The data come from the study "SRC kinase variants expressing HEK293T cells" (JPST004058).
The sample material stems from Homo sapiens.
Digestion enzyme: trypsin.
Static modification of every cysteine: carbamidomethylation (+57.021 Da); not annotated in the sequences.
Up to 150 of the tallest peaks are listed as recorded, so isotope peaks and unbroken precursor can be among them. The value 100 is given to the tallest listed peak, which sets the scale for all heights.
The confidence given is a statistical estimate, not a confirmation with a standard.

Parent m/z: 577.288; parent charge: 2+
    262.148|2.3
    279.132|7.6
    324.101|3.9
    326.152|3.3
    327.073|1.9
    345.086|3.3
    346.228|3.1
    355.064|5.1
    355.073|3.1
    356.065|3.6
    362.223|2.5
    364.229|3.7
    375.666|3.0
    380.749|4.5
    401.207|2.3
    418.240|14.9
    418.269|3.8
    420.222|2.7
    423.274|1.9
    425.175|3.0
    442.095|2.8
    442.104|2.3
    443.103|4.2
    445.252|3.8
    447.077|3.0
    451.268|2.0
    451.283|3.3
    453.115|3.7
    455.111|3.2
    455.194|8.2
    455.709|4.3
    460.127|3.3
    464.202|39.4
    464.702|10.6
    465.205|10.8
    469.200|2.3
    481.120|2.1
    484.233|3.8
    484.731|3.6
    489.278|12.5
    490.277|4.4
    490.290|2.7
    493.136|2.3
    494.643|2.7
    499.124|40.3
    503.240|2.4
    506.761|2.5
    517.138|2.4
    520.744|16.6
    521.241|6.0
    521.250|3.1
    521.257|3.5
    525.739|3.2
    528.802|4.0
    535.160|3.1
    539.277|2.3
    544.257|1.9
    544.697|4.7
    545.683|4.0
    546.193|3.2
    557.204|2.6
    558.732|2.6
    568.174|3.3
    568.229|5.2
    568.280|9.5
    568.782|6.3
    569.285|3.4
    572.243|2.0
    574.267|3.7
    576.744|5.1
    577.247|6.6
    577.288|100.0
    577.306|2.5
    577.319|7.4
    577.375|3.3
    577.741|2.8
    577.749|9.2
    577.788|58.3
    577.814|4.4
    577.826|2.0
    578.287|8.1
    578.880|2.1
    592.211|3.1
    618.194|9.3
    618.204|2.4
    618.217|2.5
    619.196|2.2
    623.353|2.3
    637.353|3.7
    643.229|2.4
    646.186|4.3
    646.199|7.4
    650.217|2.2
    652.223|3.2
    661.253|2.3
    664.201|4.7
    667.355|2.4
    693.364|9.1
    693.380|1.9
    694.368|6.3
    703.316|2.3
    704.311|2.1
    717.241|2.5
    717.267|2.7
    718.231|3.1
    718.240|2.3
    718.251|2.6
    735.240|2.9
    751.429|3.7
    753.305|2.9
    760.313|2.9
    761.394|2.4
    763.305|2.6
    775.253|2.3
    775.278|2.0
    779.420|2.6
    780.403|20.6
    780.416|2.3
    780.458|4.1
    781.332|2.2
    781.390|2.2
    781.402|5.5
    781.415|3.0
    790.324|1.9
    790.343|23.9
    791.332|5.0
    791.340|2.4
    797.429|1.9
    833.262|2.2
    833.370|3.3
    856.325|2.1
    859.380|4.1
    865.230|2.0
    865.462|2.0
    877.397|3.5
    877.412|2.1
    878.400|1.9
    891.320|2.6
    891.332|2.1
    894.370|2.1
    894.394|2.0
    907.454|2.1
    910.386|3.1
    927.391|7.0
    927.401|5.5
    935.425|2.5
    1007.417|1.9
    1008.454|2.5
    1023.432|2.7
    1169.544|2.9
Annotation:
m/z 574.267: y4
m/z 703.316: y5
m/z 790.343: y6
m/z 927.401: y7
m/z 464.202: y7²⁺
m/z 520.744: y8²⁺
m/z 364.229: b3
m/z 451.268: b4
m/z 894.370: b7
m/z 910.386: y7-NH3
m/z 455.194: y7-H2O²⁺
m/z 346.228: b3-H2O
m/z 423.274: a4
m/z 568.280: precursor-H2O²⁺
m/z 577.288: precursor²⁺
m/z 557.204: int(EAY(+79.97)L)
m/z 464.702: y7²⁺ M+1
m/z 465.205: y7²⁺ M+2
m/z 521.241: y8²⁺ M+1
m/z 521.250: y8²⁺ M+1
m/z 568.782: precursor-H2O²⁺ M+1
m/z 569.285: precursor-H2O²⁺ M+2
m/z 791.340: y6 M+1
Leading candidate: LLHSEAY(+79.97)LK
Confidence in the match: 99%
Mods: phosphorylation on Y7; Elemental formula: C50H81N12O17P; Matched intensity: 33%; Bond coverage: 6 of 8; Protein's organism: Homo sapiens; Precursor neutral mass: 1152.561 Da; Stretches of unproven order: A6-Y7, L8-K9